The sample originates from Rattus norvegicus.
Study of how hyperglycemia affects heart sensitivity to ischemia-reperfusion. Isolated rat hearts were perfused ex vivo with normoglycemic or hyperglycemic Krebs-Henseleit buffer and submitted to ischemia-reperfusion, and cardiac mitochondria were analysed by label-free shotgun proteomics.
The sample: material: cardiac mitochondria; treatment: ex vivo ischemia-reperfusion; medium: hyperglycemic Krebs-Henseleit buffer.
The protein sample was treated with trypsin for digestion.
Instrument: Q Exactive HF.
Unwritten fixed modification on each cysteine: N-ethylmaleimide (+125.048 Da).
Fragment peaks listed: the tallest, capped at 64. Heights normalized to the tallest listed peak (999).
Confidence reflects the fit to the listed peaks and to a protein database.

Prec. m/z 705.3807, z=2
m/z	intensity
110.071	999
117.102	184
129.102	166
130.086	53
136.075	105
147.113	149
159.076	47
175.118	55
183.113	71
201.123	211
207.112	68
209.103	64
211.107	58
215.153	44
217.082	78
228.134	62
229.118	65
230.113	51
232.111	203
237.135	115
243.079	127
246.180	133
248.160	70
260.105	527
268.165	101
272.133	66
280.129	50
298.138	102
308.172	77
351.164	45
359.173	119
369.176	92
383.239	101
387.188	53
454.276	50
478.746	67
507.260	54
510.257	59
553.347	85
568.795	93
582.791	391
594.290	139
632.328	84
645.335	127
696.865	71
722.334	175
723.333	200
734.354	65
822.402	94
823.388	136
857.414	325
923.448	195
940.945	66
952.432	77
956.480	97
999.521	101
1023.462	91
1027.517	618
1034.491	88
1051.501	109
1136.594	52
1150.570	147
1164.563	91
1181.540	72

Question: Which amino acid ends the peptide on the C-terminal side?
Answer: Lysine, written K.

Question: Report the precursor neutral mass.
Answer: Multiplying (m/z − 1.00728) by 2 gives a neutral mass of 1408.747 Da.

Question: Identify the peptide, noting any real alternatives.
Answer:
* RDYPLPDVAHVK (very strong, 99%)

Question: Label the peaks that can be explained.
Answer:
mz,ion
147.113,y1
246.180,y2
383.239,y3
454.276,y4
553.347,y5
272.133,b2
645.335,b5
857.414,b7
956.480,b8
478.746,b8++
1027.517,b9
1164.563,b10
582.791,b10++
632.328,b11++
129.102,y1-H2O
130.086,y1-NH3
999.521,a9
696.865,precursor-NH3++
209.103,int(AH)
237.135,int(HV)
308.172,int(VAH)
110.071,imm(H)
136.075,imm(Y)

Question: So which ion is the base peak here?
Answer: The identity of the m/z 110.071 peak is imm(H): the immonium ion of histidine.

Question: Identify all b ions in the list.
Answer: b2, b5, b7, b8, b9, b10 and b11.

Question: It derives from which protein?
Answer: Cytochrome c oxidase subunit 4 isoform 1, mitochondrial (Cox4i1, P10888), residues 42 to 53.

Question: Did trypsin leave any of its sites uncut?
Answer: Yes: after R1 (1 in all).